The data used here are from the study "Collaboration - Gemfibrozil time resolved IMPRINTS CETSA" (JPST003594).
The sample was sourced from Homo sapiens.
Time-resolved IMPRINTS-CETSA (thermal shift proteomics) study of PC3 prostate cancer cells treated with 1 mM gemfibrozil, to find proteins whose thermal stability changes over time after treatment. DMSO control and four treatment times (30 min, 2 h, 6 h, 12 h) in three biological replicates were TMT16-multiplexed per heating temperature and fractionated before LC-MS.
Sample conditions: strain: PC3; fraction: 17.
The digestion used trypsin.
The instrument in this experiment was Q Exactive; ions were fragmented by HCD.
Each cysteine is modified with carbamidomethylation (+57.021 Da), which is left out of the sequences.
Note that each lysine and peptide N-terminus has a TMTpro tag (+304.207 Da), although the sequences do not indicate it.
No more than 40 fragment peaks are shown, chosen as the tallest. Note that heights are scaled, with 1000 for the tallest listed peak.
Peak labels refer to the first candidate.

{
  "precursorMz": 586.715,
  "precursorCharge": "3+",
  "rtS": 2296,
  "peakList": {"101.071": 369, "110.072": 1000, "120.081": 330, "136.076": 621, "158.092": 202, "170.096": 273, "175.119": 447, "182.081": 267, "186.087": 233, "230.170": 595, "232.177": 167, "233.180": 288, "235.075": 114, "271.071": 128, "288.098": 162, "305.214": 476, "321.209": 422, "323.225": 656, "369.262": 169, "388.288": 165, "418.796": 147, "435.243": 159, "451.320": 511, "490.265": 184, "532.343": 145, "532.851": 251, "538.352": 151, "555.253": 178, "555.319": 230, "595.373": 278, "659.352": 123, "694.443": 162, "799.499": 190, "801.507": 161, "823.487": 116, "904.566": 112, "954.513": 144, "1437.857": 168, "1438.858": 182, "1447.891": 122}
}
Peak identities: 451.32 is y1 +K; 538.35 is y2 +S; 595.37 is y3 +G; 694.44 is y4 +V; 823.49 is y5 +E; 369.26 is b1++ +K; 418.80 is b2++ +V; 532.85 is b4++ +VE; 305.21 is cleaved tag
Peptide candidates:
1. KVVEVGSK 0.99
Modified residues: only the fixed ones
Elemental formula: C61[13C]21H143N13[15N]6O21
Theoretical neutral mass: 1757.1233 Da
Explained intensity: 21%
Bonds covered: 7 of 7
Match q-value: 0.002
From protein: Pyruvate kinase PKM (PKM, P14618)
Organism: Homo sapiens
Observed mass: 1757.123 Da
Residues whose order the peaks leave open: none